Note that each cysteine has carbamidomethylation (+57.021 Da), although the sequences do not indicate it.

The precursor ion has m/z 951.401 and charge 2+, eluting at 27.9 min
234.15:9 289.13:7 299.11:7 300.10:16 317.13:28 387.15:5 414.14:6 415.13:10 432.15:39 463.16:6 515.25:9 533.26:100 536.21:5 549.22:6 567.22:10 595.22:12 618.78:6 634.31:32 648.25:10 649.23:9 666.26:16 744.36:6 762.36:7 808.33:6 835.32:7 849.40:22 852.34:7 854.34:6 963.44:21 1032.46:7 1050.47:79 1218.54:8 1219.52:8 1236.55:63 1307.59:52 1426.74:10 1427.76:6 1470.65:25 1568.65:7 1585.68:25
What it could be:
1. NW[Oxidation]DYAWSNSQTPSDSK, probability 0.75
Precursor neutral mass: 1900.787 Da
Interpreted peaks: y2 +SK at 234.15, y5 +PSD at 533.26, y6 +T at 634.31, y7 +Q at 762.36, y8 +S at 849.40, y9 +N at 963.44, y10 +S at 1050.47, y11 +W at 1236.55, y11++ at 618.78, y12 +A at 1307.59, y13 +Y at 1470.65, y14 +D at 1585.68, b2 +NW[Oxidation] at 317.13, b3 +D at 432.15, b4 +Y at 595.22, b5 +A at 666.26, b6 +W at 852.34, y5-H2O at 515.25, y7-H2O at 744.36, y10-H2O at 1032.46, y11-H2O at 1218.54, y11-NH3 at 1219.52, y14-NH3 at 1568.65, b2-H2O at 299.11, b2-NH3 at 300.10, b3-H2O at 414.14, b3-NH3 at 415.13, b5-H2O at 648.25, b5-NH3 at 649.23, a2 at 289.13, a4 at 567.22, internal PSDS at 387.15

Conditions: The biological source of the sample is Ferrimicrobium acidiphilum DSM 19497. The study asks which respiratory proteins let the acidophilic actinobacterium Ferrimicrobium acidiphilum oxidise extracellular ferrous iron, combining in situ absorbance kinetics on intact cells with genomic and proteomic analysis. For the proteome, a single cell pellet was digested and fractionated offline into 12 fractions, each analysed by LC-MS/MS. Recorded for this sample: strain: DSM 19497; material: cells. Peptides were generated by digestion with trypsin. The peptide ions were fragmented by HCD; the mass spectrometer was Orbitrap Fusion.